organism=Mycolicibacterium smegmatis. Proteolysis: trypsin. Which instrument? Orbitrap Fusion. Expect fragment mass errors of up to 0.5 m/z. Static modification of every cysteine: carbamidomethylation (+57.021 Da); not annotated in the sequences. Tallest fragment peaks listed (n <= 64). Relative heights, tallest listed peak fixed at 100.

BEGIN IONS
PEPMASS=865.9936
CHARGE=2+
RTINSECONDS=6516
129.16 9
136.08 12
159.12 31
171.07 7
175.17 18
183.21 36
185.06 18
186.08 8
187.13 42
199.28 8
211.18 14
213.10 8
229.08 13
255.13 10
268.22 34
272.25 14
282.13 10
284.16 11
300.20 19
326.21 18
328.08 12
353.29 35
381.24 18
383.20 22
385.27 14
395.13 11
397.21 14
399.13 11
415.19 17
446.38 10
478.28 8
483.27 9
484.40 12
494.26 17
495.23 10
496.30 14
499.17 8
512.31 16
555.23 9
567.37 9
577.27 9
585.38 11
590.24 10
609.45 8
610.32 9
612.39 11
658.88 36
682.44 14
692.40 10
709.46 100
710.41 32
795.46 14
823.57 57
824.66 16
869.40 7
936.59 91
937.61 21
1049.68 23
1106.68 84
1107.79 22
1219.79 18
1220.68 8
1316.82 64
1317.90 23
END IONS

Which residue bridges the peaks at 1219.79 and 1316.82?
The peaks are 97.03 apart, matching proline (P) with residue mass 97.05.

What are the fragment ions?
y3 = 385.27; y4 = 484.40; y6 = 612.39; y7 = 709.46; y8 = 823.57; y9 = 936.59; y10 = 1049.68; y11 = 1106.68; y12 = 1219.79; y12^2 = 610.32; y13 = 1316.82; y13^2 = 658.88; b2 = 187.13; b3 = 300.20; b4 = 415.19; b5 = 512.31; b7 = 682.44; b8 = 795.46; y2-NH3 = 255.13; y7-NH3 = 692.40; b3-H2O = 282.13; b4-H2O = 397.21; b5-H2O = 494.26; a2 = 159.12; y2 or a3 = 272.25; y7 M+1 = 710.41; y8 M+1 = 824.66; y9 M+1 = 937.61; y11 M+1 = 1107.79; y12 M+1 = 1220.68; y13 M+1 = 1317.90

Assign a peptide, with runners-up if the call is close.
#1 DALDPLGILNPGAVLRP (0.99)

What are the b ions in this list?
b2, b3, b4, b5, b7 and b8.

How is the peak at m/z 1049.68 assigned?
Assignment for m/z 1049.68: y10, i.e. the last 10 residues (ILNPGAVLRP), charge 1+.